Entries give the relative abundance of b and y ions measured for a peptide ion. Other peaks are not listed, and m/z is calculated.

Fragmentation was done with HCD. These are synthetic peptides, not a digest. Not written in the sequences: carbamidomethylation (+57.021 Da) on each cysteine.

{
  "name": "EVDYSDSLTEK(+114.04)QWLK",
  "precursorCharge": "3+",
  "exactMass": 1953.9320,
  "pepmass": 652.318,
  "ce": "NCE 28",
  "mzs": [147.113, 229.118, 260.197, 344.145, 408.740, 446.276, 473.261, 523.785, 574.335, 580.327, 623.843, 681.357, 724.873, 796.300, 806.404, 816.473, 863.918, 913.452, 945.515, 1046.563, 1159.647, 1246.679, 1361.706, 1448.738],
  "intensities": [29, 14, 18, 4, 4, 20, 3, 24, 21, 10, 19, 22, 100, 1, 37, 27, 53, 3, 31, 62, 10, 9, 5, 4],
  "assignment": ["y1", "b2", "y2", "b3", "y5++", "y3", "y6++", "y7++", "y4", "y8++", "y9++", "y10++", "y11++", "b7", "y12++", "y5", "y13++", "y14++", "y6", "y7", "y8", "y9", "y10", "y11"]
}

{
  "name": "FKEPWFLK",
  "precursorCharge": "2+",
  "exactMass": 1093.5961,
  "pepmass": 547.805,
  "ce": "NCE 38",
  "mzs": [147.113, 260.197, 276.171, 405.213, 407.265, 474.271, 593.345, 688.345, 690.397, 819.440, 947.535],
  "intensities": [48, 31, 33, 36, 46, 6, 23, 11, 100, 30, 10],
  "assignment": ["y1", "y2", "b2", "b3", "y3", "y7++", "y4", "b5", "y5", "y6", "y7"]
}

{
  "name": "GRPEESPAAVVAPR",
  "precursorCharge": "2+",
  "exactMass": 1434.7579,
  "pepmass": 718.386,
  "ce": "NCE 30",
  "mzs": [175.119, 214.130, 272.172, 343.209, 440.225, 442.277, 448.217, 497.751, 547.285, 569.268, 582.804, 611.825, 656.300, 689.875, 780.473, 867.505, 895.427, 994.495, 996.547, 1093.564, 1125.590, 1164.601, 1222.643],
  "intensities": [13, 71, 16, 9, 18, 4, 12, 24, 8, 21, 3, 40, 9, 3, 28, 40, 14, 22, 28, 15, 3, 31, 100],
  "assignment": ["y1", "b2", "y2", "y3", "b4", "y4", "b9++", "b10++", "b11++", "b5", "b12++", "y12++", "b6", "y13++", "y8", "y9", "b9", "b10", "y10", "b11", "y11", "b12", "y12"]
}

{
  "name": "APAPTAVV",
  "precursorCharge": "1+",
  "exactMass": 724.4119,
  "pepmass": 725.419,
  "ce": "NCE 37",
  "mzs": [118.086, 169.097, 217.155, 240.134, 288.192, 337.187, 389.239, 438.235, 486.292, 509.272, 557.329, 608.340, 654.382],
  "intensities": [2, 100, 18, 44, 5, 10, 4, 37, 46, 19, 3, 7, 2],
  "assignment": ["y1", "b2", "y2", "b3", "y3", "b4", "y4", "b5", "y5", "b6", "y6", "b7", "y7"]
}

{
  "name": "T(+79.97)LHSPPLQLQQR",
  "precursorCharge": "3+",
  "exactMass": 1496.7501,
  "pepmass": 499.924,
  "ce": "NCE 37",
  "mzs": [175.119, 272.664, 303.178, 308.628, 357.155, 431.236, 432.164, 490.288, 519.196, 544.320, 616.249, 672.379, 785.463, 826.386, 882.516],
  "intensities": [23, 3, 20, 4, 4, 50, 3, 8, 3, 100, 31, 64, 7, 2, 3],
  "assignment": ["y1", "y4++", "y2", "b5++", "b6++", "y3", "b3", "y8++", "b4", "y4", "b5", "y5", "y6", "b7", "y7"]
}